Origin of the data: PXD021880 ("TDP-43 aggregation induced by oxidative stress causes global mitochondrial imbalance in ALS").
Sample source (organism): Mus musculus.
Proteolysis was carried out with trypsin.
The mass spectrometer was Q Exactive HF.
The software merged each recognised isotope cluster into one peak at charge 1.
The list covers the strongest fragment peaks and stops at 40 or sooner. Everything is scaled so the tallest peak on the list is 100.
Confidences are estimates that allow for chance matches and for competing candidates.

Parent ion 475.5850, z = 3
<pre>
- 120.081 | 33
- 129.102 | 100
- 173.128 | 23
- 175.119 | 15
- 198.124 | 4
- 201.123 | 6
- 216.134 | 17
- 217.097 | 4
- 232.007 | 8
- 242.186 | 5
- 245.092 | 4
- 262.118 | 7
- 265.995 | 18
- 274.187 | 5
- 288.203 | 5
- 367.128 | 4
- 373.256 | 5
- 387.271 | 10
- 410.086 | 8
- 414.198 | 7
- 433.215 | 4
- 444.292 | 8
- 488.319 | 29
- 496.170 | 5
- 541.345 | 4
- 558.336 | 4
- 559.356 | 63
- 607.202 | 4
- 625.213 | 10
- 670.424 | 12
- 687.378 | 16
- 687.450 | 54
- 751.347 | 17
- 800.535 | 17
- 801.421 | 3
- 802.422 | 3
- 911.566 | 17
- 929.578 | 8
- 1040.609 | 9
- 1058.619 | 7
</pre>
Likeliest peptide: SKC(triox)EEIKATVIR, 90%
Mods: trioxidation on C3; Mass error: -0.6 ppm; Bonds covered: 10 of 11; Observed mass: 1423.733 Da; Order not shown by the fragments: S1-K2
Interpreted peaks:
<pre>
- 120.081 | 33 [unknown]
- 129.102 | 100 [unknown]
- 173.128 | 23 [internal TV-CO]
- 175.119 | 15 [y1]
- 198.124 | 4 [b2-H2O]
- 201.123 | 6 [internal TV]
- 216.134 | 17 [b2]
- 217.097 | 4 [unknown]
- 232.007 | 8 [unknown]
- 242.186 | 5 [internal IK]
- 245.092 | 4 [unknown]
- 262.118 | 7 [unknown]
- 265.995 | 18 [unknown]
- 274.187 | 5 [unknown]
- 288.203 | 5 [y2]
- 367.128 | 4 [b3]
- 373.256 | 5 [unknown]
- 387.271 | 10 [y3]
- 410.086 | 8 [internal C(triox)EE]
- 414.198 | 7 [unknown]
- 433.215 | 4 [unknown]
- 444.292 | 8 [unknown]
- 488.319 | 29 [y4]
- 496.170 | 5 [b4]
- 541.345 | 4 [y5-H2O]
- 558.336 | 4 [unknown]
- 559.356 | 63 [y5]
- 607.202 | 4 [b5-H2O]
- 625.213 | 10 [b5]
- 670.424 | 12 [y6-NH3]
- 687.378 | 16 [unknown]
- 687.450 | 54 [y6]
- 751.347 | 17 [unknown]
- 800.535 | 17 [y7]
- 801.421 | 3 [unknown]
- 802.422 | 3 [unknown]
- 911.566 | 17 [y8-H2O]
- 929.578 | 8 [y8]
- 1040.609 | 9 [y9-H2O]
- 1058.619 | 7 [y9]
</pre>